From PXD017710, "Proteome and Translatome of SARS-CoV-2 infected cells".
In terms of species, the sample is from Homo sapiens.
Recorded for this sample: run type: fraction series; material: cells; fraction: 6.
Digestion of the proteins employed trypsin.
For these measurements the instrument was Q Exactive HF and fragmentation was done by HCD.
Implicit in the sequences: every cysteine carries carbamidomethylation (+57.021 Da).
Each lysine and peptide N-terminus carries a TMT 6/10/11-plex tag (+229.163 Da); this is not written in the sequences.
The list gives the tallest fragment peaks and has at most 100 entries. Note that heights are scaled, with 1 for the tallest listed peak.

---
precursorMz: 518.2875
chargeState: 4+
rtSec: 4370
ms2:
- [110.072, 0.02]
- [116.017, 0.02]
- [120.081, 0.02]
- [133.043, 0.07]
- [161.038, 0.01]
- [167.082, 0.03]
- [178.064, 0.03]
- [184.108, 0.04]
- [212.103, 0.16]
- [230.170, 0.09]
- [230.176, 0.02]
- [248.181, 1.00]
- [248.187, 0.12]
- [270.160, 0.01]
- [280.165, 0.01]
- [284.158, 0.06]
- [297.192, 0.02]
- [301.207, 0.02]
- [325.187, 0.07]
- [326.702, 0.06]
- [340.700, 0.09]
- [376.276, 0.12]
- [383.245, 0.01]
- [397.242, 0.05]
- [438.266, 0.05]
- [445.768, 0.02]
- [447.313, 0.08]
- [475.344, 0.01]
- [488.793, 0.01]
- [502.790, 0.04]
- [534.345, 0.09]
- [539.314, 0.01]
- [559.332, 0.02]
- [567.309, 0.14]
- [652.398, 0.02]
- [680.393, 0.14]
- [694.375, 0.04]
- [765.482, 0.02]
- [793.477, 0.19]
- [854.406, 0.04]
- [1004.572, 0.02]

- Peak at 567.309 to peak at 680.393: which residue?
  The spacing of 113.084 matches leucine or isoleucine (L/I), whose residue mass is 113.084.

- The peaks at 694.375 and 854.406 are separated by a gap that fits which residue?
  gap=160.031; residue=cysteine (C) with carbamidomethylation; residue mass=160.031

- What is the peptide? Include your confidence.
  AHEILPNLVCCSAK (prob. 0.99)

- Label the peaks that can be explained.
  imm H: 110.07
imm C(cam): 133.04
int(PN-28): 184.11
int(PN): 212.10
intact tag: 230.17
b3^2+: 284.16
b1: 301.21
int(LPN): 325.19
b4^2+: 340.70
y1: 376.28
b5^2+: 397.24
b2: 438.27
b6^2+: 445.77
y2: 447.31
b7^2+: 502.79
y3: 534.35
a3: 539.31
b8^2+: 559.33
b3: 567.31
a4: 652.40
b4: 680.39
y4: 694.38
a5: 765.48
b5: 793.48
y5: 854.41
b7: 1004.57

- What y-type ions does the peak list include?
  y1, y2, y3, y4 and y5.

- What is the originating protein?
  T-complex protein 1 subunit theta (CCT8, P50990), residues 139 to 152.

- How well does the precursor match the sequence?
  The calculated value is m/z 518.2865, and the resulting error is +2.0 ppm.

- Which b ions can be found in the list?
  b1, b2, b3, b4, b5, b6, b7 and b8.